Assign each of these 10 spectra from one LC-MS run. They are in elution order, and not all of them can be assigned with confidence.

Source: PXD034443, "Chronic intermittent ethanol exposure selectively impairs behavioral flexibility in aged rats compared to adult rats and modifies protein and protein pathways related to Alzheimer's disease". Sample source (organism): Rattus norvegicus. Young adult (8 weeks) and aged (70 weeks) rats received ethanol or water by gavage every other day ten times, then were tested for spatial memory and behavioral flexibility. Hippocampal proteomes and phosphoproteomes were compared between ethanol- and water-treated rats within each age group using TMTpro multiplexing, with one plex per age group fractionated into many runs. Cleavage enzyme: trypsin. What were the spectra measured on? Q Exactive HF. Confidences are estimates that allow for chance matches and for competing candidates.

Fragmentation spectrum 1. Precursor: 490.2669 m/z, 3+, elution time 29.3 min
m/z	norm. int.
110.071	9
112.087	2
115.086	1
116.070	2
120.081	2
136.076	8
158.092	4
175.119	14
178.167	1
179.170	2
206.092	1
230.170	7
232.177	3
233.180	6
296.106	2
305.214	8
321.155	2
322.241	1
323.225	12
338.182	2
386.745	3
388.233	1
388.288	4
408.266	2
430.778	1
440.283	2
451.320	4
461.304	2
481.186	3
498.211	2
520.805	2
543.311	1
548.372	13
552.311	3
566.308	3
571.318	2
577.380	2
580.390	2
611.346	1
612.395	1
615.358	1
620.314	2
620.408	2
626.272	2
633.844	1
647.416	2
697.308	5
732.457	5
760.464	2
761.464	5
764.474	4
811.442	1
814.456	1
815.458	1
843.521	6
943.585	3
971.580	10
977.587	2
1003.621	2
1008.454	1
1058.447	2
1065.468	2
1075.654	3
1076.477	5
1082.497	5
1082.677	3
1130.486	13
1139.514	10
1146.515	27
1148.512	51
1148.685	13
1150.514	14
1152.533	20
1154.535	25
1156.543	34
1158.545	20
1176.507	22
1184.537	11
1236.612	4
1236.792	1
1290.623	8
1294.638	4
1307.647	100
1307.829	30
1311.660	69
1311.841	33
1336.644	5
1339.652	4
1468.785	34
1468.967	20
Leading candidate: unassigned

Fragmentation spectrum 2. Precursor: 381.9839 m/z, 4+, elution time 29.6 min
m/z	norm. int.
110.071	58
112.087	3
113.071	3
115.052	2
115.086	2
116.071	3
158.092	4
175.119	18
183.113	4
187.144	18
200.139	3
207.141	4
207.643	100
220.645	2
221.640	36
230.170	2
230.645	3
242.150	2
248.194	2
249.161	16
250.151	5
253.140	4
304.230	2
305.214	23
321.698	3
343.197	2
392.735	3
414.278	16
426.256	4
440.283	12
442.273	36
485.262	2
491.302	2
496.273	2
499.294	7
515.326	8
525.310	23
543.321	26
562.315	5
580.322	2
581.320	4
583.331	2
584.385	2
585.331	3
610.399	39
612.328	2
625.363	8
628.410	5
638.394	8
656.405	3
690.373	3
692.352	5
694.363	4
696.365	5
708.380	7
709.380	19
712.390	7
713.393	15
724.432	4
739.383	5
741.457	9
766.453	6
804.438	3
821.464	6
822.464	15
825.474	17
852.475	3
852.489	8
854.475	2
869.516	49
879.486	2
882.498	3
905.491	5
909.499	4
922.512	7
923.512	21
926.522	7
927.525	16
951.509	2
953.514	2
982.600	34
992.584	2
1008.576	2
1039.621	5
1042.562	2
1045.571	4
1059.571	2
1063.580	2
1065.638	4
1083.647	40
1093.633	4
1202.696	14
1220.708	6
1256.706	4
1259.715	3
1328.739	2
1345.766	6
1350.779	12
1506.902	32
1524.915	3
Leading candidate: no peptide assigned

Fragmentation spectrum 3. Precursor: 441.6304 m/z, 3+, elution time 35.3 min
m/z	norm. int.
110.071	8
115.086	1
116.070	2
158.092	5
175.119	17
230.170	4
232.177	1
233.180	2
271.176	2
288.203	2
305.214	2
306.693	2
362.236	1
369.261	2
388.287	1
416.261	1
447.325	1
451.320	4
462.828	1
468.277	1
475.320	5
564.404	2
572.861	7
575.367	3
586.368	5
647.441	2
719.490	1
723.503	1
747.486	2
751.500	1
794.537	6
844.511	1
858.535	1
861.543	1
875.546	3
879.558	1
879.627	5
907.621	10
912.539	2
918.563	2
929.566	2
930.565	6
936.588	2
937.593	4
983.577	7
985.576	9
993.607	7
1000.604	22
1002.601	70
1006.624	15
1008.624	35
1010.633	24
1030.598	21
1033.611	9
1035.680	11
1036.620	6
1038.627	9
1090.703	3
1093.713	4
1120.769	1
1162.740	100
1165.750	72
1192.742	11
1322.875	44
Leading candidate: (+304.21)-K(+304.21)AVAGLR
Match confidence: 0.40
Peak labels: 158.092 = y1-17 | 175.119 = y1 | 271.176 = y2-17 | 288.203 = y2 | 305.214 = whole tag | 369.261 = b1^2 | 416.261 = y4 | 586.368 = y6 | 879.627 = a3 | 907.621 = b3 | 1035.680 = b5 | 1322.875 = prec

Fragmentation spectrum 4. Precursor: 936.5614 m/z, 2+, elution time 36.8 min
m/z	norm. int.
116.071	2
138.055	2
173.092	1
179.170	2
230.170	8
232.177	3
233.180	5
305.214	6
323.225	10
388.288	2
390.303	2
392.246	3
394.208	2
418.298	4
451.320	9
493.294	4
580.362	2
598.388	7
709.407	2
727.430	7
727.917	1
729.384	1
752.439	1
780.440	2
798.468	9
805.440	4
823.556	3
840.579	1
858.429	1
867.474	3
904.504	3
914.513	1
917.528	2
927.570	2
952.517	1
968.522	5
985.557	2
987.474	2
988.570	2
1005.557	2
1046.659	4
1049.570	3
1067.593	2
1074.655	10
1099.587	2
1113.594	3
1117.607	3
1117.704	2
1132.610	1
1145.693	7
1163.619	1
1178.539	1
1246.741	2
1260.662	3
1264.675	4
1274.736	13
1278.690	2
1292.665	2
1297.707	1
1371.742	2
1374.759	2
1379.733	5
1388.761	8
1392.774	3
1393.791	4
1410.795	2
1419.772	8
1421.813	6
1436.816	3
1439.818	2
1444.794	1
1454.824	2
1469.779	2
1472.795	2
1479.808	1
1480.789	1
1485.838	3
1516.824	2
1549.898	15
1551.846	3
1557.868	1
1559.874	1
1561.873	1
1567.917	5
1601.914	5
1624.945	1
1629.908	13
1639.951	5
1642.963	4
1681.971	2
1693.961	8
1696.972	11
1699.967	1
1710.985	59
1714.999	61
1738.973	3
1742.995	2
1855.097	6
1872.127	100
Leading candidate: unassigned

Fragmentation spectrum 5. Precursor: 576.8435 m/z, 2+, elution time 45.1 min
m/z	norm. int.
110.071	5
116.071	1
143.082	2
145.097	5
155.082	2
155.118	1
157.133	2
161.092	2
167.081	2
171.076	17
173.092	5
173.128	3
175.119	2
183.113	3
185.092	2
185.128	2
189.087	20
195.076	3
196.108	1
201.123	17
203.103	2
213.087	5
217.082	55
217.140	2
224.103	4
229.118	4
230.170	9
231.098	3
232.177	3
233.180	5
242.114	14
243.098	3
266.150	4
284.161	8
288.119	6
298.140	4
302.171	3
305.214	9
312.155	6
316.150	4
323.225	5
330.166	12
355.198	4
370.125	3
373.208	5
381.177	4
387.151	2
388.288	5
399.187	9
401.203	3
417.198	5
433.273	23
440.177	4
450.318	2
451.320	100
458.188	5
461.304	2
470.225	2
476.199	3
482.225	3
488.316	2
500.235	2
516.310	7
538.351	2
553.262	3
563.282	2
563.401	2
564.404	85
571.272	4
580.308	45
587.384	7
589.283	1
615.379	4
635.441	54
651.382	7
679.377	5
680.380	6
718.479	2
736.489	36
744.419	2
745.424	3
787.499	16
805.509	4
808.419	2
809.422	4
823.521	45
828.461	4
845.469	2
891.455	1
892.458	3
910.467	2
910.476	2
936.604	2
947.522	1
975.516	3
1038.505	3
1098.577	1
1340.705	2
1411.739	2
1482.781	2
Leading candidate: unknown

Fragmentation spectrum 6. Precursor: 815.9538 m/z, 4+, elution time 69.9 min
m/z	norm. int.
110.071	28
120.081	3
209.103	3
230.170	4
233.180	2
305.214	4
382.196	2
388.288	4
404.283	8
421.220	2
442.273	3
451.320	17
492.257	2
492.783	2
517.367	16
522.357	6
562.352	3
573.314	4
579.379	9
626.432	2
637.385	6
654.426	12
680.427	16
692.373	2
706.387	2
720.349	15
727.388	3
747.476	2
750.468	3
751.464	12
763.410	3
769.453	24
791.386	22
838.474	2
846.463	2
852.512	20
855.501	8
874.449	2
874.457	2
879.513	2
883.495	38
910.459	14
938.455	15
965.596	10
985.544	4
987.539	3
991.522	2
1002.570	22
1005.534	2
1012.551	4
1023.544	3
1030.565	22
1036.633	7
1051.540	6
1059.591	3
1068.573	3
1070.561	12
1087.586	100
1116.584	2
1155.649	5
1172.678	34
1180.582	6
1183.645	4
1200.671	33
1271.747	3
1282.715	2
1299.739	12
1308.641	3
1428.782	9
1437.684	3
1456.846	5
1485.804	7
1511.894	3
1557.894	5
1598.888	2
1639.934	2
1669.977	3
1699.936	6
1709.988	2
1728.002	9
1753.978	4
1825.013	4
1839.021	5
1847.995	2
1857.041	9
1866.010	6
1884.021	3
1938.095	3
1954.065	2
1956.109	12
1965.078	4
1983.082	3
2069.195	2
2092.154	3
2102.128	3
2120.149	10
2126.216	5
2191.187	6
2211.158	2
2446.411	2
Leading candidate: none found

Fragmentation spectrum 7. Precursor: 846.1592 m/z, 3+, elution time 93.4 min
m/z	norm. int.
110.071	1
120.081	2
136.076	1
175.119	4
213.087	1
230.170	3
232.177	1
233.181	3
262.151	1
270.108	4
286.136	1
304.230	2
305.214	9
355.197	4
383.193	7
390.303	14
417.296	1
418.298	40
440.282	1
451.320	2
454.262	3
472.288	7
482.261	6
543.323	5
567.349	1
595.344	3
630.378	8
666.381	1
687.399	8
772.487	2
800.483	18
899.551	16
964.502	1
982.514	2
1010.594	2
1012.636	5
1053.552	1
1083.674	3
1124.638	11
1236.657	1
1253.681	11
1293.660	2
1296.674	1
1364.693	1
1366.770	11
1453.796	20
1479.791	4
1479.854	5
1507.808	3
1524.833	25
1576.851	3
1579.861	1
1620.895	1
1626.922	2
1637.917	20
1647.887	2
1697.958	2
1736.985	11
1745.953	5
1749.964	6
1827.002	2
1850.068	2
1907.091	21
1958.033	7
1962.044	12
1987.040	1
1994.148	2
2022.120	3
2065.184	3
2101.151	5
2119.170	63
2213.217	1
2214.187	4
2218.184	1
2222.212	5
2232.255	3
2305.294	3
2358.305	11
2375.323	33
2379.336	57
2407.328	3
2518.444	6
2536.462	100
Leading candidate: no confident match

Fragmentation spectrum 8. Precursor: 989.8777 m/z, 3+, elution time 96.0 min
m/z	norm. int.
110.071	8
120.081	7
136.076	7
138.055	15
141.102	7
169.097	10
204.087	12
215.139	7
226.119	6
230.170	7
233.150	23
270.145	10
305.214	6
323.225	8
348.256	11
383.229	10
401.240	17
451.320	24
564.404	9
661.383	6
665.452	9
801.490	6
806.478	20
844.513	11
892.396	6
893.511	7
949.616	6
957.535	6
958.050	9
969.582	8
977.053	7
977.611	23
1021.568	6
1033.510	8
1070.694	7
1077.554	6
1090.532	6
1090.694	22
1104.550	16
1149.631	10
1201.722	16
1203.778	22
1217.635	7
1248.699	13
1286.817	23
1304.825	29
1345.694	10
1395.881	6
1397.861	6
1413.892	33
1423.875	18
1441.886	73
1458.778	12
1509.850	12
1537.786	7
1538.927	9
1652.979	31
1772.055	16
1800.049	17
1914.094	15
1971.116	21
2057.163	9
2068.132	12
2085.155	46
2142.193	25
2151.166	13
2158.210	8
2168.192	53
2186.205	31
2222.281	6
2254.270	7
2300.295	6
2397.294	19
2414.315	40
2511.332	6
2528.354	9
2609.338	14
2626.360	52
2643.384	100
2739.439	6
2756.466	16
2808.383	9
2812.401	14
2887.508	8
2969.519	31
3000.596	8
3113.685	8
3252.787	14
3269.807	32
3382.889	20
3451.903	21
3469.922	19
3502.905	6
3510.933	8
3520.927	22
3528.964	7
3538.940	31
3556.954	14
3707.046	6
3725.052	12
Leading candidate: (+304.21)-EVQQDEALQLPQDLDYLTIK(+304.21)
Match confidence: 0.90
Protein match: 5-taurinomethyluridine-[tRNA] synthase subunit MTO1, mitochondrial (Mto1, A6I1J8)
Location: 600-619
Peak labels: 136.076 = Imm-Y | 305.214 = whole tag | 451.320 = y1 | 564.404 = y2 | 661.383 = b3 | 665.452 = y3 | 1033.510 = b6 | 1104.550 = b7 | 1217.635 = b8 | 1345.694 = b9 | 1458.778 = b10 | 1509.850 = y10

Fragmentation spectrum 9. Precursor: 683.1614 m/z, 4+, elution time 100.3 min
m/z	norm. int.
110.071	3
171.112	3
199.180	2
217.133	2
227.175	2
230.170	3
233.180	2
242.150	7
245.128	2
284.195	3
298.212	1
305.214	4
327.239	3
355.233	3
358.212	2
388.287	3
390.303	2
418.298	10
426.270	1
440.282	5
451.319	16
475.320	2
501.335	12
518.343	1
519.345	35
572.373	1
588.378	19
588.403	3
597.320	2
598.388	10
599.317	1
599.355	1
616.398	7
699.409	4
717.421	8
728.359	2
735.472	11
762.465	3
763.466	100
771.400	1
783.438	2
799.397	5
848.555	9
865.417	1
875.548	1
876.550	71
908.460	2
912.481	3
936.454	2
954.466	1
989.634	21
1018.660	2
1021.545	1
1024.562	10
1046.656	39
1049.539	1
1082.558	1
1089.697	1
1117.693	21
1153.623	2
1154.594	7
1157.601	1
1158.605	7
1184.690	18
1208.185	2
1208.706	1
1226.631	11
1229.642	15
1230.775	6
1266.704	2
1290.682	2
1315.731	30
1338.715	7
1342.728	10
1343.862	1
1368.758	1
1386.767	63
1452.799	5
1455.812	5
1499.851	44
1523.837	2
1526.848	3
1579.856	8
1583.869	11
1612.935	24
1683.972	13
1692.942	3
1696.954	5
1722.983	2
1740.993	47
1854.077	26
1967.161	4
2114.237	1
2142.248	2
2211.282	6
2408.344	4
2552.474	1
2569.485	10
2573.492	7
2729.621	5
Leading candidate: no confident match

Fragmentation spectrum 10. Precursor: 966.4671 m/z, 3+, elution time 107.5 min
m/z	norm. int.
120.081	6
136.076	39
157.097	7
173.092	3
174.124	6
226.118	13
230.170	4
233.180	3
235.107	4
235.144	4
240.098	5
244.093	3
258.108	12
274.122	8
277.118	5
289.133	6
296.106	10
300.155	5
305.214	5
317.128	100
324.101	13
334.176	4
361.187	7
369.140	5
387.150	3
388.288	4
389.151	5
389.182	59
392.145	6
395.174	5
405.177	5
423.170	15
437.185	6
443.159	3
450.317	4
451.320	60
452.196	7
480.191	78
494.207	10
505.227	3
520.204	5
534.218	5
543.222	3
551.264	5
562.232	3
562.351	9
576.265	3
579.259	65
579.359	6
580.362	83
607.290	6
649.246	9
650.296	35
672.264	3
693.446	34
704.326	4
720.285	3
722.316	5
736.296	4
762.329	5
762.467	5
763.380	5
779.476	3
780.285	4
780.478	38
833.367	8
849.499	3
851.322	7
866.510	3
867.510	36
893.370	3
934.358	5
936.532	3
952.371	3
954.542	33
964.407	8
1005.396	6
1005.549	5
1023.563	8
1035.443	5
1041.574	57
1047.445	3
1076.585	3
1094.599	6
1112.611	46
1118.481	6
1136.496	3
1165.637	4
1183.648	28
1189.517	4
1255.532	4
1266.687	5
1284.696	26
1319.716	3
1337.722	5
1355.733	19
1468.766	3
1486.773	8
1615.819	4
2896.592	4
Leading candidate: unidentified